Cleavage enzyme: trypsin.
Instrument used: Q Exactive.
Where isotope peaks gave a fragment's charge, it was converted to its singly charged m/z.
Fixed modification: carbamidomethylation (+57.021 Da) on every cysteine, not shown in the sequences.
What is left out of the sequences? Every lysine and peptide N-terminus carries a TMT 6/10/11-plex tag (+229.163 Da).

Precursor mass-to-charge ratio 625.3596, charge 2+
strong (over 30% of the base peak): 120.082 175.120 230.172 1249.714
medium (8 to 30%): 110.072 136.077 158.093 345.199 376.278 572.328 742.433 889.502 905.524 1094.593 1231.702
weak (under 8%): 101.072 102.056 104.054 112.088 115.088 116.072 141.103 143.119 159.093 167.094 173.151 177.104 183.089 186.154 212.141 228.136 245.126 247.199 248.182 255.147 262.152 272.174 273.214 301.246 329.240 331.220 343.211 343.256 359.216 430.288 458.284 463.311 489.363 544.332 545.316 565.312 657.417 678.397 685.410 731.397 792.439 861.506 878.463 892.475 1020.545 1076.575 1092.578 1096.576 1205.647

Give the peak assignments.
175.120 y_1
262.152 y_2
565.312 y_5
678.397 y_6
792.439 y_7
905.524 y_8
345.199 b_1
458.284 b_2
572.328 b_3
685.410 b_4
742.433 b_5
889.502 b_6
158.093 y_1-NH3
245.126 y_2-NH3
343.211 y_3-H2O
430.288 a_2
544.332 a_3
657.417 a_4
861.506 a_6
1249.714 precursor
112.088 Imm-R-NH3
120.082 Imm-F
230.172 cleaved tag

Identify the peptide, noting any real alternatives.
DLNIGFVSR [secure]

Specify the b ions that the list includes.
b1, b2, b3, b4, b5 and b6.

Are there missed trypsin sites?
No.